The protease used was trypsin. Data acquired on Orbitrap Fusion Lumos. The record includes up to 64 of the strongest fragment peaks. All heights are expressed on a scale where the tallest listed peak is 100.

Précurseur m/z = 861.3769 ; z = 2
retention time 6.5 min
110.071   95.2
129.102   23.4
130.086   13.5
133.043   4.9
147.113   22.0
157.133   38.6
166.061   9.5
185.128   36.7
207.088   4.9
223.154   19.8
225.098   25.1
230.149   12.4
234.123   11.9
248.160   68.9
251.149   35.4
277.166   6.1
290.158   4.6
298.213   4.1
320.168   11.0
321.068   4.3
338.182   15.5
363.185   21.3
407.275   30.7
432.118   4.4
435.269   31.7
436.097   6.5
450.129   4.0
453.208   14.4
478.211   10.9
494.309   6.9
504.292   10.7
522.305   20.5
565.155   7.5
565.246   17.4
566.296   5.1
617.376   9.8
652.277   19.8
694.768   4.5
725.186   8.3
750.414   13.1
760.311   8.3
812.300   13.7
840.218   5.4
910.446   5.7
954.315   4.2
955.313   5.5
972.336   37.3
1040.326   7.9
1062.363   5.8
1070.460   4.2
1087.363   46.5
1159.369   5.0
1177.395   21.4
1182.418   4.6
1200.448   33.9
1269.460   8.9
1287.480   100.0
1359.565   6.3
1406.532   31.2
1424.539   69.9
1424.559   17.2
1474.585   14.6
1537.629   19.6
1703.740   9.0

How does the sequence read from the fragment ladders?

The precursor at m/z 861.3769 with charge 2+ has a neutral mass of 1720.739 Da.

The y ions, taken from the C-terminus, build up from water plus a proton (19.018):
y1 147.113: +128.095 = K
y2 248.160: +101.047 = T
y3 363.185: +115.025 = D
y4 478.211: +115.026 = D
y5 565.246: +87.035 = S
y6 652.277: +87.031 = S
y7 812.300: +160.023 = C(+57.02)
y8 972.336: +160.036 = C(+57.02)
y9 1087.363: +115.027 = D
y10 1200.448: +113.085 = L/I
y11 1287.480: +87.032 = S
y12 1424.539: +137.059 = H
y13 1537.629: +113.090 = L/I
How far from the last y ion to MH+? 184.12 = a gap that could be A + L/I

b series read N-terminus first; origin at a proton (1.007):
b2 185.128: +184.121 = a gap that could be A + L/I
b3 298.213: +113.085 = L/I
b4 435.269: +137.056 = H
b5 522.305: +87.036 = S
b7 750.414: +228.109 = a gap that could be D + L/I, or E + V, or M + P
b8 910.446: +160.032 = C(+57.02)
b9 1070.460: +160.014 = C(+57.02)
b ion 1359.565: +289.105 = unidentified residues
b ion 1474.585: +115.020 = D
Between the last b ion and the whole peptide (MH+ - H2O): 229.15 = a gap that could be K + T

Putting the steps together: (184.121 Da)LHSLDC[Carbamidomethyl]C[Carbamidomethyl]SSDDTK. This is not a full sequence. Leu and Ile weigh the same, so both are written L.

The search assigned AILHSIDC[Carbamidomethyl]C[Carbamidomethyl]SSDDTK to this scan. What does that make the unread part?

AI weighs 184.121, for the gap of 184.121.
The peptide's calculated mass is 1720.740 Da.

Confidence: almost certain
Identified fragments: y1 (147.113); y2 (248.160); y3 (363.185); y4 (478.211); y5 (565.246); y6 (652.277); y7 (812.300); y8 (972.336); y9 (1087.363); y10 (1200.448); y11 (1287.480); y12 (1424.539); y13 (1537.629); b2 (185.128); b3 (298.213); b4 (435.269); b5 (522.305); b7 (750.414); b8 (910.446); b9 (1070.460); b12 (1359.565); b13 (1474.585); y1-H2O (129.102); y1-NH3 (130.086); y2-H2O (230.149); y8-H2O (954.315); y8-NH3 (955.313); y11-H2O (1269.460); y12-H2O (1406.532); y13-H2O++ (760.311); b5-H2O (504.292); b6-H2O (617.376); a2 (157.133); a4 (407.275); a5 (494.309); internal-HS-H2O (207.088); internal-LH-CO (223.154); internal-HS (225.098); internal-LH (251.149); internal-C[Carbamidomethyl]C[Carbamidomethyl] (321.068); internal-LHS (338.182); internal-DC[Carbamidomethyl]C[Carbamidomethyl] (436.097); internal-C[Carbamidomethyl]SSD (450.129); internal-HSID (453.208); Imm-H (110.071); Imm-C(cam) (133.043)